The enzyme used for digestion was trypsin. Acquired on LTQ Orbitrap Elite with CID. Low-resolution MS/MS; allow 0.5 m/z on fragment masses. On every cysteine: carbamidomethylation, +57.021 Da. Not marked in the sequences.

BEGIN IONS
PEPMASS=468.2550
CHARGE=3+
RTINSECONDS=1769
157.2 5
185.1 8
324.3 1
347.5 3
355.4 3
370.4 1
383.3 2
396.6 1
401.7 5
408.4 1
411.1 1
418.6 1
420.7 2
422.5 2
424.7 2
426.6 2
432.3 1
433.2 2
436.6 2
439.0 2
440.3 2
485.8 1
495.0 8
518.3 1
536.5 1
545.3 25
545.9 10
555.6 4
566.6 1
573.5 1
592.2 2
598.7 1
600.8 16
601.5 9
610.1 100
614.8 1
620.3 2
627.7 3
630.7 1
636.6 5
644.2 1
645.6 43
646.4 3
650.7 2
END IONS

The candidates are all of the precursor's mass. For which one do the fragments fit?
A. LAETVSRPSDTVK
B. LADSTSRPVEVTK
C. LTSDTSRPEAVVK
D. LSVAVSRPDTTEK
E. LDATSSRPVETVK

A - LAETVSRPSDTVK.

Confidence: 99%
Fragment matches: 157.2 -> a2, 185.1 -> b2, 347.5 -> y3, 436.6 -> y8-H2O²⁺, 495.0 -> y9²⁺, 545.3 -> y10²⁺, 600.8 -> y11-H2O²⁺, 601.5 -> b6, 610.1 -> y11²⁺, 636.6 -> y12-H2O²⁺, 645.6 -> y12²⁺